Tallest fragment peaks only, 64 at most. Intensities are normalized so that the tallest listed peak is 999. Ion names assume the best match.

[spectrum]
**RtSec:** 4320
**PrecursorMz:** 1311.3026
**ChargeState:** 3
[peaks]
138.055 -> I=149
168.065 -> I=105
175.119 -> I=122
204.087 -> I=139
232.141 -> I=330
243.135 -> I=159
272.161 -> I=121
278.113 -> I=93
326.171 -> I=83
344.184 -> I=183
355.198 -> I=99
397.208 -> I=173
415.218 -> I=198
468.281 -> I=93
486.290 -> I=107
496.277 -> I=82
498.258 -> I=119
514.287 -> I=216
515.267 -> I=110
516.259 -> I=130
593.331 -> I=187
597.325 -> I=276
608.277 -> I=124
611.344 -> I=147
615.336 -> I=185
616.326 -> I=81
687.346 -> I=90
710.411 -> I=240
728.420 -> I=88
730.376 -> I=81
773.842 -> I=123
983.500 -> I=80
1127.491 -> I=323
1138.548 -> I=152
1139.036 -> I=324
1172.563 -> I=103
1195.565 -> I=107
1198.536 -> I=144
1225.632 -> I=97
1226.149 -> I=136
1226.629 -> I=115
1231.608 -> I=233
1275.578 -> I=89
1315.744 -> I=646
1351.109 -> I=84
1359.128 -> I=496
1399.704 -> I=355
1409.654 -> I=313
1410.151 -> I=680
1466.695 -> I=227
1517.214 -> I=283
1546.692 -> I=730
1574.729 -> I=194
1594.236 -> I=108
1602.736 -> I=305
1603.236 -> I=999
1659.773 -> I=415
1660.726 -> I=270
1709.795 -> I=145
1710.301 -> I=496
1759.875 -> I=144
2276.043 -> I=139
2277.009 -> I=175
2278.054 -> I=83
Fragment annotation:
175.119  y(1) +R
232.141  y(2) +G
608.277  y(5) +TGW[+31.9898]
1127.491  y(9)
1198.536  y(10) +A
1546.692  y(13) +PHN
773.842  y(13)++
1659.773  y(14) +L
2276.043  y(20)
1138.548  y(20)++
1359.128  y(24)++
1409.654  y(25)++ +T
1602.736  y(29)++
1709.795  y(31)++ +TI
243.135  b(2) +LE
344.184  b(3) +T
415.218  b(4) +A
514.287  b(5) +V
615.336  b(6) +T
728.420  b(7) +I
1594.236  y(29)-NH3++
326.171  b(3)-H2O
397.208  b(4)-H2O
496.277  b(5)-H2O
597.325  b(6)-H2O
710.411  b(7)-H2O
983.500  b(10)-H2O
486.290  a(5)
272.161  internal TAV
1410.151  y(25)++ isotope
1603.236  y(29)++ isotope
1710.301  y(31)++ isotope
First choice: LETAVTIGDTITPAC[+57.0215]LPEAGYVLPHNAPC[+57.0215]YVTGW[+31.9898]GR
Estimated confidence: 40%
Other candidates: other, 60%

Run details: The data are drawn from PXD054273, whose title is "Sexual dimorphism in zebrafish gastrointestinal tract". The sample is from Danio rerio. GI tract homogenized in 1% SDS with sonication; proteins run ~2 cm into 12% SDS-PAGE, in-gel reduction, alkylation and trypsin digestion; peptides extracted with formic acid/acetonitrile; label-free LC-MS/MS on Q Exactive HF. Experimental condition: material: gastrointestinal tract. Proteins were subjected to digestion with trypsin. Instrument: Q Exactive HF; fragmentation: HCD.